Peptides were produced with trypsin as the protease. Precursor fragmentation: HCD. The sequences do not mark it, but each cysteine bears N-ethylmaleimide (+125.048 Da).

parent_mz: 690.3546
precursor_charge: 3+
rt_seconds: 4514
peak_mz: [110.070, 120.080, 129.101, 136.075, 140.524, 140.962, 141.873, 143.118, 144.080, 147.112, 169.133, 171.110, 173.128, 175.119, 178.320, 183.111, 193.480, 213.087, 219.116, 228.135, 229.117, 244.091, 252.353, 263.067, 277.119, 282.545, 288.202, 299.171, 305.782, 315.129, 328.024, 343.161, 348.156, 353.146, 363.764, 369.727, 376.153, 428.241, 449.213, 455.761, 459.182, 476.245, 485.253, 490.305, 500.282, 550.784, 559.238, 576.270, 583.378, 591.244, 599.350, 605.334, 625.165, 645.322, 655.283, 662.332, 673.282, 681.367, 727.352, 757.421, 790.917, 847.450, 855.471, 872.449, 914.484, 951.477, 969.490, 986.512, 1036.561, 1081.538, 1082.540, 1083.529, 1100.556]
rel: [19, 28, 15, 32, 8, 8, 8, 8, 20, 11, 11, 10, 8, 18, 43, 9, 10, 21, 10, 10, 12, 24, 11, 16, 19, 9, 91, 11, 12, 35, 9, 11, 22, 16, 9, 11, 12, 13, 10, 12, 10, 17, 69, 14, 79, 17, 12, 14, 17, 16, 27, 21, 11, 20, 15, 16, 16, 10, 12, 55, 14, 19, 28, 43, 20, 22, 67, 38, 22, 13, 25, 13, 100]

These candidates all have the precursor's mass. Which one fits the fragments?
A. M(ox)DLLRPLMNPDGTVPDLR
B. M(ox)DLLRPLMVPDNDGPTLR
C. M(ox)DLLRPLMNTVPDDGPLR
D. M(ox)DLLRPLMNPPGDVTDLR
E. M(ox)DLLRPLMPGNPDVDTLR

Answer: A
b and y ions matched: 18 for A, 10 for B, 14 for C, 15 for D and 10 for E.

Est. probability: 99%
Assigned peaks:
175.12	y1
288.20	y2
500.28	y4
599.35	y5
757.42	y7
872.45	y8
969.49	y9
485.25	y9²⁺
1083.53	y10
790.92	y14²⁺
847.45	y15²⁺
263.07	b2
376.15	b3
855.47	b7
428.24	b7²⁺
986.51	b8
1100.56	b9
550.78	b9²⁺
951.48	y9-H2O
476.25	y9-H2O²⁺
1036.56	b9-CH4SO
1082.54	b9-H2O
727.35	b13-NH3²⁺
348.16	a3
213.09	int PD
229.12	int DL